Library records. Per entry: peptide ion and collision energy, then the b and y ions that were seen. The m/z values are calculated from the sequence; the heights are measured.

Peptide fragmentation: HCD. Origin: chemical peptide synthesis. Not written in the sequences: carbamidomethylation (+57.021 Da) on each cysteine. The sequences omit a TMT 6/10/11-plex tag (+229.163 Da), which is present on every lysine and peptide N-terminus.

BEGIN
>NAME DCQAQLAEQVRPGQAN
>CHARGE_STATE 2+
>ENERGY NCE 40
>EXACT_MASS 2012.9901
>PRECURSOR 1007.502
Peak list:
133.061,3 y1
345.197,100 b1
486.231,30 y5
505.228,39 b2
633.286,57 b3
642.332,9 y6
704.323,50 b4
741.400,8 y7
764.891,8 b11++
832.382,76 b5
869.459,17 y8
905.957,5 b14++
945.466,33 b6
1016.503,18 b7
1069.538,17 y10
1145.546,17 b8
1182.623,17 y11
1273.604,8 b9
1310.681,11 y12
1372.673,5 b10
1381.718,10 y13
1509.777,4 y14
1669.807,7 y15
END

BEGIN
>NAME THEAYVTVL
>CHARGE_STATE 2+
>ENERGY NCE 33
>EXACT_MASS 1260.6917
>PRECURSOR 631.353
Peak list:
132.102,2 y1
231.170,11 y2
331.218,2 b1
332.218,2 y3
334.682,83 b4++
416.214,100 b5++
465.748,25 b6++
466.248,11 y8++
468.277,8 b2
516.272,19 b7++
565.806,3 b8++
597.319,12 b3
668.357,31 b4
831.420,23 b5
930.488,11 b6
931.488,5 y8
1031.536,5 b7
END

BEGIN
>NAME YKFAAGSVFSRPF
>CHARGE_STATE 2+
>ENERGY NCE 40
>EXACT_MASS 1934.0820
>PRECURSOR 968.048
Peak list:
166.086,3 y1
263.139,95 y2
393.234,40 b1
419.240,10 y3
506.272,11 y4
548.831,31 b6++
592.347,100 b7++
641.882,35 b8++
653.341,10 y5
715.416,22 b9++
750.491,38 b2
752.409,4 y6
758.932,9 b10++
836.982,15 b11++
885.509,7 b12++
896.462,11 y8
897.560,21 b3
1038.537,18 y10
1096.656,13 b6
1183.688,21 b7
1185.605,21 y11
1282.756,7 b8
1429.824,4 b9
1516.856,5 b10
END

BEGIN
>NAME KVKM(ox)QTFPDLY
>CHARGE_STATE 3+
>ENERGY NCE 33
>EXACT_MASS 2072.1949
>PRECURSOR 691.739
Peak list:
182.081,90 y1
294.218,11 b1++
295.165,58 y2
343.752,5 b2++
507.245,84 y4
522.381,21 b3++
587.428,11 b1
595.899,11 b4++
654.313,16 y5
659.928,26 b5++
710.452,68 b6++
783.986,100 b7++
890.026,100 b9++
946.568,16 b10++
END

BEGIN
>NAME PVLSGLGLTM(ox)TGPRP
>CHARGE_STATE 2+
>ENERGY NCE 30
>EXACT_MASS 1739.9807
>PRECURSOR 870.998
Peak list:
116.071,5 y1
369.224,8 y3
426.246,18 y4
426.291,100 b2
527.294,15 y5
539.375,95 b3
626.407,54 b4
683.429,29 b5
796.513,46 b6
813.466,42 b14++
853.534,28 b7
945.482,19 y9
966.619,19 b8
1067.666,17 b9
1115.588,14 y11
1202.620,30 y12
1315.704,34 y13
END

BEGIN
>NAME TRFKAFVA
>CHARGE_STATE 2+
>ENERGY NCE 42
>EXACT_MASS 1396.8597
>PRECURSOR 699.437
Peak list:
189.123,11 y2
331.218,22 b1
487.319,45 b2
496.326,32 b4++
531.845,52 b5++
534.332,8 y7++
605.379,100 b6++
634.387,38 b3
654.913,36 b7++
764.487,15 y5
911.555,23 y6
1067.656,5 y7
END

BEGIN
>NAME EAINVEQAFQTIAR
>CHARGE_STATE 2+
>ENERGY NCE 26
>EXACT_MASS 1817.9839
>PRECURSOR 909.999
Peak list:
175.119,48 y1
246.156,18 y2
359.213,73 b1
430.250,76 b2
460.288,17 y4
543.334,100 b3
588.346,13 y5
657.377,51 b4
735.415,20 y6
756.445,62 b5
806.452,21 y7
885.488,61 b6
934.510,56 y8
1013.547,28 b7
1063.553,64 y9
1084.584,33 b8
1162.621,25 y10
1231.652,19 b9
1276.664,78 y11
1359.711,12 b10
1389.749,34 y12
1460.786,52 y13
1573.842,5 b12
END

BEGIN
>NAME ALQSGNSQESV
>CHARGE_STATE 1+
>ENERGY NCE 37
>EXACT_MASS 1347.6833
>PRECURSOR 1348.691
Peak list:
301.207,100 b1
414.291,73 b2
542.350,71 b3
629.382,31 b4
686.403,20 b5
800.446,34 b6
887.478,18 b7
1015.537,15 b8
1144.580,6 b9
1231.612,6 b10
END

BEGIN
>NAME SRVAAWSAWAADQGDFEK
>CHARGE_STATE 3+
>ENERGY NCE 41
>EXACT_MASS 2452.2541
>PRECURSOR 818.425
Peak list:
376.276,100 y1
450.766,16 b6++
473.303,10 b2
494.282,60 b7++
505.318,43 y2
529.801,61 b8++
622.841,28 b9++
643.409,7 b4
652.387,55 y3
658.359,29 b10++
714.446,12 b5
767.414,9 y4
824.435,39 y5
952.494,13 y6
987.557,17 b7
1058.594,39 b8
END

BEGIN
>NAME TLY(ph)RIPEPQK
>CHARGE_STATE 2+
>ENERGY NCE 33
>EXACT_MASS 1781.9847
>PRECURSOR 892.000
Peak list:
331.218,11 b1
376.276,45 y1
444.302,8 b2
504.334,3 y2
591.810,4 b7++
601.387,100 y3
704.365,10 b9++
726.894,4 y9++
730.430,4 y4
827.482,53 y5
940.567,10 y6
956.517,19 b5
1182.612,44 b7
1339.697,5 y8
1407.724,10 b9
1452.781,3 y9
END